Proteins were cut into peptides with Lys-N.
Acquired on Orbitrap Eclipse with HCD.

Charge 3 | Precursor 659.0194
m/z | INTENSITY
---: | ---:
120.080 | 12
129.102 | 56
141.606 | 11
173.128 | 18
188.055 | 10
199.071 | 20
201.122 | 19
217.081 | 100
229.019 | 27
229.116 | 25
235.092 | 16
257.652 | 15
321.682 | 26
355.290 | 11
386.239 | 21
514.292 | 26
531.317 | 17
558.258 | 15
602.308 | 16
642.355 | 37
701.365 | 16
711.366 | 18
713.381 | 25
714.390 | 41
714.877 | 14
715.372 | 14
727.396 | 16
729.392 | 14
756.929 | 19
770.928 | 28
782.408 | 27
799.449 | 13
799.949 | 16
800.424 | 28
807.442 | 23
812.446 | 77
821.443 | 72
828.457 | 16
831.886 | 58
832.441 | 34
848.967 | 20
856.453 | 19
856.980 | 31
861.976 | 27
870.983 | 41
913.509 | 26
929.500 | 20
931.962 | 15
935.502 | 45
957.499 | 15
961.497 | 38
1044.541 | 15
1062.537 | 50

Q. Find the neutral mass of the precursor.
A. With 1.00728 as the proton mass, (m/z − 1.00728) × 3 = 1974.036 Da.

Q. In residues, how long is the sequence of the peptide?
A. Its length is 18 residues.

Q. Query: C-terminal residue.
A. That is serine (S).

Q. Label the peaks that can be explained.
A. 235.092: y2; 832.441: y7; 961.497: y8; 1062.537: y9; 386.239: b4; 514.292: b5; 257.652: b5 2+; 642.355: b6; 321.682: b6 2+; 713.381: b7; 800.424: b8; 913.509: b9; 714.390: b13 2+; 770.928: b14 2+; 821.443: b15 2+; 870.983: b16 2+; 935.502: b17 2+; 217.081: y2-H2O; 1044.541: y9-H2O; 782.408: b8-H2O; 812.446: b15-H2O 2+; 861.976: b16-H2O 2+; 173.128: SL-CO internal; 201.122: SL internal; 229.116: VE internal

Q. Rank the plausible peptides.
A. KSVAQQASLTEQRLTVES (prob. 99%)

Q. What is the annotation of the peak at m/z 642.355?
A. m/z 642.355 is due to b6, that is, the first 6 residues (KSVAQQ), charge 1+.

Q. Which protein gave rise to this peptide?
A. Rap1 GTPase-GDP dissociation stimulator 1 (RAP1GDS1, P52306), residues 590 to 607.

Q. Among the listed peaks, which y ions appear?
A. y2, y7, y8 and y9.